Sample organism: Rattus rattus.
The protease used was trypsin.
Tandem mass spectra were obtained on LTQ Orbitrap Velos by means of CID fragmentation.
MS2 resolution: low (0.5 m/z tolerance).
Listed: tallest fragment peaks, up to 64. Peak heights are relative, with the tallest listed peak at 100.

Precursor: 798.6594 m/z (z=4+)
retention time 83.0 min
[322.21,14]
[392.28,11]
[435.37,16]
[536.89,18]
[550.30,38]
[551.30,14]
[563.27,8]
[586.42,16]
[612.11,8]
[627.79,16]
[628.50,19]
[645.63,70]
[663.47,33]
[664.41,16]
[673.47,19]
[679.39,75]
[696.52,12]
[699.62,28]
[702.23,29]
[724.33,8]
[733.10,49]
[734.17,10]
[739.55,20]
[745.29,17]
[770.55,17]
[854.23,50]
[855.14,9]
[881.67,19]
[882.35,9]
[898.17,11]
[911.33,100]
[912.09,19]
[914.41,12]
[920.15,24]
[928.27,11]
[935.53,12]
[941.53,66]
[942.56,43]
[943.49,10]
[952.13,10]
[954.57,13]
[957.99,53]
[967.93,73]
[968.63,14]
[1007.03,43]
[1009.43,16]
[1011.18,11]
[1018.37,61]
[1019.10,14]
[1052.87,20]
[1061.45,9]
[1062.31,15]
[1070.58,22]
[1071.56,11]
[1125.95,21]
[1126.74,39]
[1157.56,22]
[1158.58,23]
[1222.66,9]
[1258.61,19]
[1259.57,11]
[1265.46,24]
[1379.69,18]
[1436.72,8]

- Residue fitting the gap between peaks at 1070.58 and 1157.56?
  The match is serine (S): gap 86.98, residue mass 87.03.

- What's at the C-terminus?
  Arginine (R).

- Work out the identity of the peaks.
  322.21 [y2 +FR] | 435.37 [y3 +L] | 550.30 [y4 +D] | 663.47 [y5 +L] | 941.53 [y7 +YD] | 1070.58 [y8 +E] | 1157.56 [y9 +S] | 1258.61 [y10 +T] | 563.27 [b7^2] | 627.79 [b8^2 +E] | 733.10 [b10^2 +PL] | 854.23 [b12^2 +LE] | 911.33 [b13^2 +N] | 967.93 [b14^2 +L] | 1018.37 [b15^2 +T] | 1265.46 [b19^2] | 679.39 [b3-H2O] | 551.30 [y4 iso1] | 664.41 [y5 iso1] | 942.56 [y7 iso1] | 1071.56 [y8 iso1] | 1259.57 [y10 iso1]

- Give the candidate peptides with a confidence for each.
  #1 [iTRAQ8plex]-QTYGNTREPLLENLTSEYDLDLFR [99%]

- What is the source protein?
  Histone acetyltransferase KAT7 (Kat7, Q810T5, Rattus norvegicus), residues 289 to 312 (other genes whose proteins hold it: 1).